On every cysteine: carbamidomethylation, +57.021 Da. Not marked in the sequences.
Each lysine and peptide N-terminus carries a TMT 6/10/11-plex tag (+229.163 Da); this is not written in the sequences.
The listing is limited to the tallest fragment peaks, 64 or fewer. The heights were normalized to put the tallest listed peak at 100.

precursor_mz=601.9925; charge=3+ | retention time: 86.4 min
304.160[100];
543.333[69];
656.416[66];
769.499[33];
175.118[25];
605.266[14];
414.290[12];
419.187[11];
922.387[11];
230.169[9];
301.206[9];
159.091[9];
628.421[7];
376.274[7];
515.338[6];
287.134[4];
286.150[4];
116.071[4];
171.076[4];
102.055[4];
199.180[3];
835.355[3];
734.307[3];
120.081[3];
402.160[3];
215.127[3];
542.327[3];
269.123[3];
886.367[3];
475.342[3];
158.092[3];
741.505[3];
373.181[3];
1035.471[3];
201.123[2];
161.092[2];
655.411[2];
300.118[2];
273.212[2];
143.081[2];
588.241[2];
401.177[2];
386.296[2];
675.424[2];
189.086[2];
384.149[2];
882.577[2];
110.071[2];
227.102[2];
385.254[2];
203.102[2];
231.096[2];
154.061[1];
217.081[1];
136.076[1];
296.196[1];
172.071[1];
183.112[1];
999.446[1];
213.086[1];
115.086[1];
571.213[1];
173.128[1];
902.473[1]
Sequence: AIEILISTEWN[+0.9840]ER [99%]
Modified residues: deamidation on N11
Molecular formula: C78[13C]4H131N18[15N]O26
Calculated monoisotopic mass: 1802.9617 Da
Share of listed intensity explained: 88%
Bond coverage: 12 of 12
Species: Mus musculus
Observed mass: 1802.956 Da
Annotated peaks:
304.160[100] y2;
543.333[69] b3;
656.416[66] b4;
769.499[33] b5;
175.118[25] y1;
605.266[14] y4;
414.290[12] b2;
419.187[11] y3;
922.387[11] y7;
230.169[9] tag ion;
301.206[9] b1;
159.091[9] imm(W);
628.421[7] a4;
376.274[7] ?;
515.338[6] a3;
287.134[4] y2-NH3;
286.150[4] y2-H2O;
116.071[4] ?;
171.076[4] int. ST-H2O;
102.055[4] imm(E);
199.180[3] ?;
835.355[3] y6;
734.307[3] y5;
120.081[3] ?;
402.160[3] y3-NH3;
215.127[3] ?;
542.327[3] ?;
269.123[3] ?;
886.367[3] ?;
475.342[3] ?;
158.092[3] y1-NH3;
741.505[3] a5;
373.181[3] ?;
1035.471[3] y8;
201.123[2] int. IS;
161.092[2] int. ST-CO;
655.411[2] ?;
300.118[2] ?;
273.212[2] a1;
143.081[2] ?;
588.241[2] y4-NH3;
401.177[2] y3-H2O;
386.296[2] a2;
675.424[2] ?;
189.086[2] int. ST;
384.149[2] ?;
882.577[2] b6;
110.071[2] ?;
227.102[2] ?;
385.254[2] ?;
203.102[2] int. TE-CO;
231.096[2] int. TE;
154.061[1] ?;
217.081[1] ?;
136.076[1] ?;
296.196[1] ?;
172.071[1] ?;
183.112[1] int. IS-H2O;
999.446[1] ?;
213.086[1] int. TE-H2O;
115.086[1] ?;
571.213[1] ?;
173.128[1] int. IS-CO;
902.473[1] ?

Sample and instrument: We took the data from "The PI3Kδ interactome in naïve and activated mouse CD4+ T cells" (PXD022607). Sample: Mus musculus. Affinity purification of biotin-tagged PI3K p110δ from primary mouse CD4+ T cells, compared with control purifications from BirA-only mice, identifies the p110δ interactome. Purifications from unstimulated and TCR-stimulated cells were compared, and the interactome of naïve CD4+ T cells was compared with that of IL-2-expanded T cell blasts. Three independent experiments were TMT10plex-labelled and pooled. Recorded for this sample: material: CD4+ T cell blasts; extract: streptavidin affinity purification; mixed: p110δ-AviTag vs control pull-down, unstimulated vs TCR-stimulated. The peptides come from proteins digested with trypsin. Precursors were fragmented using HCD; instrument: Q Exactive Plus.